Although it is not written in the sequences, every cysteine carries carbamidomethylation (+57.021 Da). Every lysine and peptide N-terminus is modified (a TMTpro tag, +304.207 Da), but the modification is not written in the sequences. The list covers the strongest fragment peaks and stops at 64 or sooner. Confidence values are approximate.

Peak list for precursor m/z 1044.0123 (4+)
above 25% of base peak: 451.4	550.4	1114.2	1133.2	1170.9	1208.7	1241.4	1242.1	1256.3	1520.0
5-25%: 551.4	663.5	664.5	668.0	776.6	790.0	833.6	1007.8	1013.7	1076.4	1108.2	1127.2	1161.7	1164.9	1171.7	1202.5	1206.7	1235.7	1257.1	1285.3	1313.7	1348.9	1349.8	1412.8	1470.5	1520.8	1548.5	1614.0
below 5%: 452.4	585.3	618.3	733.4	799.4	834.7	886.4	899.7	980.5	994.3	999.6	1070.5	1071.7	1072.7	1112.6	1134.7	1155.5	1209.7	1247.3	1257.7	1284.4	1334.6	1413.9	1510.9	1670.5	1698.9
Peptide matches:
1. GTGCEPEEAVMIGDDCRDDVGGAQDVGMLGILVK selected as M+1 (prob. 85%)
2. GTGCEPEEAVMIGDDCR[+0.9840]DDVGGAQDVGMLGILVK (prob. 5%)
Mods: only the fixed ones | Formula: C161[13C]14H289N43[15N]4O61S4 | Theoretical neutral mass: 4171.0191 Da | Explained intensity: 34% | Bond coverage: 13 of 33 | Measured neutral mass: 4172.020 Da (M+1 peak)
Peaks accounted for for the leading candidate:
m/z 451.4: y1
m/z 452.4: y1 isotope
m/z 550.4: y2
m/z 551.4: y2 isotope
m/z 663.5: y3
m/z 664.5: y3 isotope
m/z 668.0: b10 2+
m/z 776.6: y4
m/z 790.0: b12 2+
m/z 833.6: y5
m/z 834.7: y5 isotope
m/z 1134.7: y8
m/z 1206.7: b19 2+
m/z 1235.7: b9
m/z 1256.3: b20 2+
m/z 1334.6: b10
m/z 1348.9: y10
m/z 1349.8: y10 isotope
m/z 1412.8: b24 2+
m/z 1520.0: b26 2+
m/z 1614.0: b28 2+
m/z 1670.5: b29 2+
m/z 1698.9: b30 2+

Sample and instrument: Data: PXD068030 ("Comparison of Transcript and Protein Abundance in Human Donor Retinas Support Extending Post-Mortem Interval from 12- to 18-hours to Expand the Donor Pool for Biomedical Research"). Sample source (organism): Homo sapiens. Sample details: material: retina (macular punch inferior to fovea); mixed in multiplex: post-mortem interval 12 h and 18 h, 7 donors; fraction: high pH fraction 24% acetonitrile. Protease used: trypsin. The peptide ions were fragmented by CID; the mass spectrometer was Orbitrap Eclipse. Expect fragment mass errors of up to 0.5 m/z.